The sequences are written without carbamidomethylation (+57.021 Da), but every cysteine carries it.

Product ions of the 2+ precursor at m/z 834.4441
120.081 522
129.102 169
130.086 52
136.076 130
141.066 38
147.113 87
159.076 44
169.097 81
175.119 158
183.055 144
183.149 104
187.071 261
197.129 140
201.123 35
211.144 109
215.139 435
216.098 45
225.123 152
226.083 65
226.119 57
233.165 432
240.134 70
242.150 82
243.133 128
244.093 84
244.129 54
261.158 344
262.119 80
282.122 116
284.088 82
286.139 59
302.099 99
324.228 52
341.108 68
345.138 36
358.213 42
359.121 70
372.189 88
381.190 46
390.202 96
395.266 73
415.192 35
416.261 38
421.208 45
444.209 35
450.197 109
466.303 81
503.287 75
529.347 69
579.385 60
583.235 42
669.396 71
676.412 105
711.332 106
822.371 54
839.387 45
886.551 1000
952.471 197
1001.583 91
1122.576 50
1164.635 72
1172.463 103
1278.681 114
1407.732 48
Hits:
1) FLENYDPLFLQLR, very high, 99%
Modifications: none | Formula: C80H118N18O21 | Mass error: +1.1 ppm | Cleavages seen: 9 of 12 | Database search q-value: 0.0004 | Neutral mass: 1666.874 Da | Order not fixed by the main ion series: F1-L2, P7-L8, Q11-L12
Ion assignments:
m/z 120.081: Imm-F
m/z 136.076: Imm-Y
m/z 175.119: y1
m/z 183.149: internal-PL-CO
m/z 211.144: internal-PL
m/z 215.139: internal-LE-CO
m/z 216.098: internal-EN-CO
m/z 225.123: internal-LE-H2O
m/z 226.083: internal-EN-H2O
m/z 233.165: a2
m/z 242.150: internal-LQ
m/z 243.133: internal-LE
m/z 244.093: internal-EN
m/z 261.158: b2
m/z 358.213: internal-PLF
m/z 372.189: b3-H2O
m/z 390.202: b3
m/z 416.261: y3
m/z 529.347: y4
m/z 676.412: y5
m/z 886.551: y7
m/z 1001.583: y8
m/z 1164.635: y9
m/z 1278.681: y10
m/z 1407.732: y11

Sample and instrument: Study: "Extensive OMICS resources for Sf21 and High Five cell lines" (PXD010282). Species in the dataset: Spodoptera frugiperda and Trichoplusia ni. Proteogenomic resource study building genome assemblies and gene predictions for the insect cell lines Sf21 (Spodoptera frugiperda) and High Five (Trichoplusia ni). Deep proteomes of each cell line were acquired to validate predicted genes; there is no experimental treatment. Conditions of this sample: strain: Sf21; material: cells; extract: tryptic peptides, high pH reversed-phase prefractionated; method: MaxQuant Andromeda peak list, HCD FTMS. The digest was prepared with trypsin. The peak lists were processed by MaxQuant, which moves fragments of known charge to their 1+ m/z.